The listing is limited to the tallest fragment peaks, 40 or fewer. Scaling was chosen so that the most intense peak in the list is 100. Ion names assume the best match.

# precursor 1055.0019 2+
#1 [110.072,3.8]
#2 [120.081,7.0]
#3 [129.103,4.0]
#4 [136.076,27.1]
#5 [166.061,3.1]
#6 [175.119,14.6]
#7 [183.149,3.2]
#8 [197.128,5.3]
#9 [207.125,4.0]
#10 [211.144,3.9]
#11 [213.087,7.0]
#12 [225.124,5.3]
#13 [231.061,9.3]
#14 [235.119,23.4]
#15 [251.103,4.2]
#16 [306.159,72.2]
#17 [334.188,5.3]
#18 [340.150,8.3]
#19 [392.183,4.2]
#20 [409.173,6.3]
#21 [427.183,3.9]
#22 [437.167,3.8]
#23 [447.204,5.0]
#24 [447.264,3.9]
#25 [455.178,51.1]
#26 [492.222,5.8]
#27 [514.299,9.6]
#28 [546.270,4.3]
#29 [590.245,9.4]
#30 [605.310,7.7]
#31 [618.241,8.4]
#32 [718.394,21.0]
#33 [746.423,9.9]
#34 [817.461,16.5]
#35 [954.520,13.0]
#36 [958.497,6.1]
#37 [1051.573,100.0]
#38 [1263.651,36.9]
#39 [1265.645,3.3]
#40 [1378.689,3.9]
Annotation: y1 (175.119), y2 (306.159), y4 (492.222), y5 (605.310), y6 (718.394), y7 (817.461), y8 (954.520), y9 (1051.573), y11 (1263.651), y12 (1378.689), b2 (225.124), b3 (340.150), b4 (455.178), b5 (618.241), b4-H2O (437.167), a2 (197.128), a4 (427.183), a5 (590.245), int. PH-CO (207.125), int. DP (213.087), int. DD (231.061), int. PH (235.119), int. PHV (334.188), int. DYL (392.183), int. PDPH (447.204), int. PDPHV (546.270), imm H (110.072), imm Y (136.076)
Proposed peptide: (pyro)-QIDDYLDPDPHVLLADMR
P(correct): 99%
Modifications: cyclisation to pyroglutamate on the N-terminus
Formula: C93H141N23O31S
Intensity explained: 88%
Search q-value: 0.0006

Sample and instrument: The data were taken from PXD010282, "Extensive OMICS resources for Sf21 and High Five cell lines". Species listed for the study: Spodoptera frugiperda and Trichoplusia ni. Recorded for this sample: strain: Sf21; material: cells; extract: tryptic peptides, high pH reversed-phase prefractionated; method: MaxQuant Andromeda peak list, HCD FTMS. Digested with trypsin. Fragment m/z values are singly charged equivalents where a charge could be assigned, and as recorded otherwise.